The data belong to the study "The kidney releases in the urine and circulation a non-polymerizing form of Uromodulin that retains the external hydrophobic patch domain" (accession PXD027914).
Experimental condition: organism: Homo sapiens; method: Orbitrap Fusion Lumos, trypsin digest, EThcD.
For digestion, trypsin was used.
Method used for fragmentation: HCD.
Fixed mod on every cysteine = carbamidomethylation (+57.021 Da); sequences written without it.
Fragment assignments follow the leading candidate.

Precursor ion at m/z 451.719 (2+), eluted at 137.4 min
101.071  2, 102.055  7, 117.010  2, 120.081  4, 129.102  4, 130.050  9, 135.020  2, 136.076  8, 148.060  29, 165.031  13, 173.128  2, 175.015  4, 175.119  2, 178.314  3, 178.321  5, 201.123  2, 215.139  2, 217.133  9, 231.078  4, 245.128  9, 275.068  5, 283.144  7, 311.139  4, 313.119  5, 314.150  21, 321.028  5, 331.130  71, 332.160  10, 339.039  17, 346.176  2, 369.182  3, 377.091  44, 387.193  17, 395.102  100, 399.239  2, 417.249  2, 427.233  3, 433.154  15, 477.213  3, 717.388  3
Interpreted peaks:
mz,ion
148.06,y1+
311.14,b2+
130.05,y1-H2O+
283.14,a2+
102.06,immonium E
120.08,immonium F
136.08,immonium Y
Assignment: YFPFSIE
How sure: 75%
Not ruled out: something else (confidence 25%)